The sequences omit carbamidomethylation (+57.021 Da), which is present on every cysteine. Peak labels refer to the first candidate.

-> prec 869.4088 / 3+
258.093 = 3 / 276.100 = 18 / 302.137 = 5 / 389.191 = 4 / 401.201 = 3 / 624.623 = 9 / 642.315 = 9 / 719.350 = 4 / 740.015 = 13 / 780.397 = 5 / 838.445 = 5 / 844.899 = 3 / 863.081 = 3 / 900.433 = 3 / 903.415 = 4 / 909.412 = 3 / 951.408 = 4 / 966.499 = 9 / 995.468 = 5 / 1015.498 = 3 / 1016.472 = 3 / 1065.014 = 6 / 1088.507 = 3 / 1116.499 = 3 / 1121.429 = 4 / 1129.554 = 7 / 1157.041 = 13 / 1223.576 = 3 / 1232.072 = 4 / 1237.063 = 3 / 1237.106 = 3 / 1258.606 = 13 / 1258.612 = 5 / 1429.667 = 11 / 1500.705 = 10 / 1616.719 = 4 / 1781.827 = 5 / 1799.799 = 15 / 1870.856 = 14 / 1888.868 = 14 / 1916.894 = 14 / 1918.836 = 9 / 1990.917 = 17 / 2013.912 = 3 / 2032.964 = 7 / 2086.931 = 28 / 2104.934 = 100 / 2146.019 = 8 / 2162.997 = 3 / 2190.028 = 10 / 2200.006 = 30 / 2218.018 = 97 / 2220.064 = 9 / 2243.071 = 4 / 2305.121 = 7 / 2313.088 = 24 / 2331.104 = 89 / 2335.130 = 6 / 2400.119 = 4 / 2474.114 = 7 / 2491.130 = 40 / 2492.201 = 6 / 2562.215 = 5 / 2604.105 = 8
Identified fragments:
276.100  y2
389.191  y3
302.137  b3
642.315  b6
838.445  b8
966.499  b9
1129.554  b10
1258.606  b11
1429.667  b14
1500.705  b15
909.412  b18++
1888.868  b19
995.468  b20++
2104.934  b21
2218.018  b22
2331.104  b23
2491.130  b24
1088.507  y10-H2O
2190.028  y21-H2O
1799.799  b18-H2O
1870.856  b19-H2O
2086.931  b21-H2O
2200.006  b22-H2O
2313.088  b23-H2O
1157.041  b23-H2O++
2474.114  b24-NH3
1237.063  b24-H2O++
401.201  int. ATDI
Top hit: SVDPSRPVQYEGGGADTTATDIICP
Conf.: 0.99
PTMs: only the fixed ones
Molecular formula: C109H172N30O42S
Calculated mass: 2605.1966 Da
Error: +3.1 ppm
Bonds covered: 15 of 24
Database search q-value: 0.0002
Neutral mass: 2605.205 Da
Residues the ladder does not order: S1-D3, P4-R6, P7-V8, D16-T18

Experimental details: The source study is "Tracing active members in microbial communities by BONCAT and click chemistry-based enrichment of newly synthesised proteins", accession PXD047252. The study covers Saccharomyces cerevisiae and Escherichia coli str. K-12 substr. W3110. Sample details: extract: newly synthesised protein eluate (amino acid-blocked streptavidin beads). Digestion: trypsin. Spectra were acquired on Bruker Daltonics timsTOF series.